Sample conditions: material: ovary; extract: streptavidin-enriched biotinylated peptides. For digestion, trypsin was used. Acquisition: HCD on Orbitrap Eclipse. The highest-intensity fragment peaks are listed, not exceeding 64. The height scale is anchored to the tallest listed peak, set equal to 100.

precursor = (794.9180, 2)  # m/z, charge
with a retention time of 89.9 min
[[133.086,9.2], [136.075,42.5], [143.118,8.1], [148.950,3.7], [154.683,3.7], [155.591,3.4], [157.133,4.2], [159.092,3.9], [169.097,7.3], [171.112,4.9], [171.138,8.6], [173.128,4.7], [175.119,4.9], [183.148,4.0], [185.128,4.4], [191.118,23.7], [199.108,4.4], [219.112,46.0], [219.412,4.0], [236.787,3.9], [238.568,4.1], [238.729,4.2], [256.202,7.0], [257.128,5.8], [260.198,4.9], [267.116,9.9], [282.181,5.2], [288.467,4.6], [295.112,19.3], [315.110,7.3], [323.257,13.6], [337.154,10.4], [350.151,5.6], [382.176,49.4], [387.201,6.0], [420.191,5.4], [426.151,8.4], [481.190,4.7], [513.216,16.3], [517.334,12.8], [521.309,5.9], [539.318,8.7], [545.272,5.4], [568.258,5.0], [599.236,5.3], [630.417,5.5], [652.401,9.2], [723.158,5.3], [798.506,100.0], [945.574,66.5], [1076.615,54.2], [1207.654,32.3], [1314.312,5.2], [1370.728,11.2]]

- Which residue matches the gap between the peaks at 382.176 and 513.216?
  The observed gap, 131.040, agrees with the residue mass of methionine (M), 131.040.

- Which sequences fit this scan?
  * AFYMMFPALGSLLK: 99%

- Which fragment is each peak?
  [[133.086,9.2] [n/a], [136.075,42.5] [imm Y], [143.118,8.1] [int. LG-28], [148.950,3.7] [n/a], [154.683,3.7] [n/a], [155.591,3.4] [n/a], [157.133,4.2] [int. AL-28], [159.092,3.9] [n/a], [169.097,7.3] [int. PA], [171.112,4.9] [int. LG], [171.138,8.6] [n/a], [173.128,4.7] [n/a], [175.119,4.9] [n/a], [183.148,4.0] [n/a], [185.128,4.4] [int. AL], [191.118,23.7] [a2], [199.108,4.4] [n/a], [219.112,46.0] [b2], [219.412,4.0] [n/a], [236.787,3.9] [n/a], [238.568,4.1] [n/a], [238.729,4.2] [n/a], [256.202,7.0] [n/a], [257.128,5.8] [n/a], [260.198,4.9] [y2], [267.116,9.9] [int. YM-28], [282.181,5.2] [int. PAL], [288.467,4.6] [n/a], [295.112,19.3] [int. YM], [315.110,7.3] [n/a], [323.257,13.6] [n/a], [337.154,10.4] [n/a], [350.151,5.6] [n/a], [382.176,49.4] [b3], [387.201,6.0] [n/a], [420.191,5.4] [n/a], [426.151,8.4] [int. YMM], [481.190,4.7] [n/a], [513.216,16.3] [b4], [517.334,12.8] [y5], [521.309,5.9] [n/a], [539.318,8.7] [int. PALGSL], [545.272,5.4] [n/a], [568.258,5.0] [n/a], [599.236,5.3] [n/a], [630.417,5.5] [y6], [652.401,9.2] [n/a], [723.158,5.3] [n/a], [798.506,100.0] [y8], [945.574,66.5] [y9], [1076.615,54.2] [y10], [1207.654,32.3] [y11], [1314.312,5.2] [n/a], [1370.728,11.2] [y12]]